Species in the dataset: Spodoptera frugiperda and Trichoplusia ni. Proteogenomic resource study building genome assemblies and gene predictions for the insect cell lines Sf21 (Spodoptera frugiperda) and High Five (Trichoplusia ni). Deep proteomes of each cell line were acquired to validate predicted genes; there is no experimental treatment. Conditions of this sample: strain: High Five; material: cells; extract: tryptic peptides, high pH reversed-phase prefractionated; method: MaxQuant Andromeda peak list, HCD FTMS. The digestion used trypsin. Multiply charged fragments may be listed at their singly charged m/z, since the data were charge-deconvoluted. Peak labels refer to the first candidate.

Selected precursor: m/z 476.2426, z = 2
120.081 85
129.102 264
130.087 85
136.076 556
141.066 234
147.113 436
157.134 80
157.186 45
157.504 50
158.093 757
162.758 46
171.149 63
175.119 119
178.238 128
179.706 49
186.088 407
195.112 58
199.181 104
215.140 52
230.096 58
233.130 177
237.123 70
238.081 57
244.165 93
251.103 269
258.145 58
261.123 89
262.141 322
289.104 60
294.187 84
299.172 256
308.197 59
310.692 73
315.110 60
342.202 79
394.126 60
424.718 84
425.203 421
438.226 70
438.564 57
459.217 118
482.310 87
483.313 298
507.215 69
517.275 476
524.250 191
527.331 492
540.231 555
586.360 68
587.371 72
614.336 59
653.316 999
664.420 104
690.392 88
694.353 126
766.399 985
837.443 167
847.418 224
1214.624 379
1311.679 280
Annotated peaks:
129.10	y1-H2O
130.09	y1-NH3
136.08	immonium Y
147.11	y1
158.09	a2
186.09	b2
262.14	y2
299.17	b3
342.20	LLD internal
394.13	DYD internal
425.20	y3
540.23	y4
653.32	y5
766.40	y6
837.44	y7
Peptide call: NALLDYDK - confident
PTMs: none
Chemical formula: C42H66N10O15
Explained intensity: 53%
Taxon: Trichoplusia ni
Neutral mass: 950.471 Da